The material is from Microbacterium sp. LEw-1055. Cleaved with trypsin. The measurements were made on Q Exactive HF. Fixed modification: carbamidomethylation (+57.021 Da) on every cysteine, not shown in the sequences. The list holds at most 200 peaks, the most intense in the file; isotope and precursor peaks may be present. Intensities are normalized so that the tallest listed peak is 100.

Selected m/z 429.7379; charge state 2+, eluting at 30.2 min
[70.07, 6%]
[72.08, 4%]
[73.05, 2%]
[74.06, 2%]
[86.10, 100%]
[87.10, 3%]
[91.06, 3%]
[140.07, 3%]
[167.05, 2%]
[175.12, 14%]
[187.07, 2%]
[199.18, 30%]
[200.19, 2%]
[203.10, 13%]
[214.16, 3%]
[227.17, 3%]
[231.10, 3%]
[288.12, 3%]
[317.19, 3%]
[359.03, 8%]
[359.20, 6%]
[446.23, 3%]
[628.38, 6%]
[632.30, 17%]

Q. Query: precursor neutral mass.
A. A neutral mass of 857.461 Da follows from (m/z − 1.00728) × 2.

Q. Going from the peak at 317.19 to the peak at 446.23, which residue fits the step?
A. The separation is 129.04, consistent with glutamate (E) at residue mass 129.04.

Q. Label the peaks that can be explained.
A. imm L/I at 86.10, imm L/I isotope at 87.10, y1+ at 175.12, internal-GE at 187.07, a2+ at 199.18, a2+ isotope at 200.19, b2+ at 227.17, y3+ at 317.19, y4+ at 446.23, y6+ at 632.30

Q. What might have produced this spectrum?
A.
1. LLGEEAAR - fairly high

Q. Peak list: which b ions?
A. b2.

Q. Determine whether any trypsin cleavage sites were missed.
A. No, none.